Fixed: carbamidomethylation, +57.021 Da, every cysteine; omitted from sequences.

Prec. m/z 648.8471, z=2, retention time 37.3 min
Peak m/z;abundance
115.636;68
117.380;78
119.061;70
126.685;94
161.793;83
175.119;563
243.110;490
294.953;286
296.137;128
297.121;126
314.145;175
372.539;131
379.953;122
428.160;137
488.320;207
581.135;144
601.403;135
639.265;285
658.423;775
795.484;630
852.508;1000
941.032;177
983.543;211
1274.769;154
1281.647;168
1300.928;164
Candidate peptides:
* ANGAMGHGISLIR (0.99)
Theoretical neutral mass: 1295.6768 Da; Mass error: +2.2 ppm; Share of listed intensity explained: 74%; Cleavages seen: 8 of 12; Organism: Homo sapiens; Neutral mass: 1295.680 Da; Order taken from the database: A1-G3, S10-I12
Ions assigned: 175.119 = y1; 488.320 = y4; 601.403 = y5; 658.423 = y6; 795.484 = y7; 852.508 = y8; 983.543 = y9; 243.110 = b3; 314.145 = b4; 639.265 = b7; 296.137 = b4-H2O; 297.121 = b4-NH3; 428.160 = b5-NH3

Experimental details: The material is from Homo sapiens. The fragmentation method was HCD.